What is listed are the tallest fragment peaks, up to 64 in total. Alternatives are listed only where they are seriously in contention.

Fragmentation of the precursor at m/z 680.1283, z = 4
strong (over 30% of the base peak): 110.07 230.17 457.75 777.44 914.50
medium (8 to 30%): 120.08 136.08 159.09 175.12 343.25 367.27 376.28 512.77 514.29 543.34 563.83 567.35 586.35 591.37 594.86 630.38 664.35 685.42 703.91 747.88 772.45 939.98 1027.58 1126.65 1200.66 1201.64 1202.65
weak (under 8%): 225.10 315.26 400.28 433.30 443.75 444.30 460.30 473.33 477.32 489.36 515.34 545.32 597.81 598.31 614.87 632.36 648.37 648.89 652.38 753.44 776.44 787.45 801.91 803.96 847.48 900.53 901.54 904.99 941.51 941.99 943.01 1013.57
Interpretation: (tmt)-VAWVSHDSTVC(cam)LVDADK(tmt)K(tmt) - 99%
Modified residues: a TMT 6/10/11-plex tag on the N-terminus, carbamidomethylation on C11, a TMT 6/10/11-plex tag on K17 and a TMT 6/10/11-plex tag on K18 | Formula: C112[13C]12H200N27[15N]3O35S | Monoisotopic mass: 2716.4827 Da | Backbone bonds with an ion: 13 of 17 | Neutral mass: 2716.484 Da
Peaks accounted for:
* 376.28 = y1
* 367.27 = y2²⁺
* 460.30 = y4²⁺
* 567.35 = y6²⁺
* 703.91 = y8²⁺
* 753.44 = y9²⁺
* 803.96 = y10²⁺
* 847.48 = y11²⁺
* 904.99 = y12²⁺
* 400.28 = b2
* 586.35 = b3
* 685.42 = b4
* 772.45 = b5
* 512.77 = b7²⁺
* 597.81 = b9-H2O²⁺
* 110.07 = imm(H)
* 159.09 = imm(W)
* 230.17 = intact tag
* 598.31 = b9-H2O²⁺ iso1

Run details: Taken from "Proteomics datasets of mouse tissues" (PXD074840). Origin (species): Mus musculus. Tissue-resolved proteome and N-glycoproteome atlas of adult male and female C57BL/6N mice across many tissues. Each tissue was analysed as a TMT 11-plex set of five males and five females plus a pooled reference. Experimental condition: strain: C57BL/6N; sex: male and female mixed in TMT set. Protease used: trypsin. Which instrument and fragmentation? Orbitrap Exploris 240 and HCD.